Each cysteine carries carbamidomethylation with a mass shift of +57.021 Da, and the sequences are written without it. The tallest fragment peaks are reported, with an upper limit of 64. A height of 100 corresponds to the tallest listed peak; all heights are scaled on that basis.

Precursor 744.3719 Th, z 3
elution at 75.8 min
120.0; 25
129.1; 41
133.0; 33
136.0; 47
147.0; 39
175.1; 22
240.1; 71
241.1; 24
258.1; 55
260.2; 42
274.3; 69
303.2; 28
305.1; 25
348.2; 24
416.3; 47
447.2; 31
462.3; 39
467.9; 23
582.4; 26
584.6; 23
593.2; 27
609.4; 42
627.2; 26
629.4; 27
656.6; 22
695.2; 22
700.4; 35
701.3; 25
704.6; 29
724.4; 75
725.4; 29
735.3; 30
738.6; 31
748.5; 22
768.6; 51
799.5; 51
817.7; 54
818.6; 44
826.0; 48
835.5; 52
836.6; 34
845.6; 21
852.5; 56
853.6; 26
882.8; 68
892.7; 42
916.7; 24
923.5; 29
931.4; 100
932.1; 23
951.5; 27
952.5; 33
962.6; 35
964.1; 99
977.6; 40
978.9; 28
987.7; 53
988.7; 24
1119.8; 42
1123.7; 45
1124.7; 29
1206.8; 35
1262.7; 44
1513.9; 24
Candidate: EQLPLHVYQGDVQDFSDLK
ID confidence: 99%
Precursor error: +1.5 ppm; Intensity explained: 47%; Bond coverage: 13 of 18; From protein: DHHC zinc finger domain-containing protein (TGME49_293730, A0A125YY95); Residues: 923-941; Taxon: Toxoplasma gondii; Observed mass: 2230.094 Da
Assignments: 120.0 imm F, 129.1 y1-H2O, 136.0 imm Y, 147.0 y1, 240.1 b2-H2O, 258.1 b2, 260.2 y2, 305.1 y5++, 462.3 y4, 609.4 y5, 724.4 y6, 725.4 y6 M+1, 738.6 prec-H2O+++, 748.5 y13-H2O++, 799.5 b7-H2O, 826.0 y14++, 852.5 y7, 853.6 y7 M+1, 882.8 y15++, 931.4 y16++, 951.5 y8, 962.6 b8-H2O, 987.7 y17++, 1123.7 y10, 1124.7 y10 M+1, 1513.9 y13

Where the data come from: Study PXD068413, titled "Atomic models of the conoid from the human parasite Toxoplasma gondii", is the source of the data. Biological source: Toxoplasma gondii. Digested with trypsin. Mass spectrometer: Orbitrap Eclipse. Fragment m/z values are accurate only to about 0.5.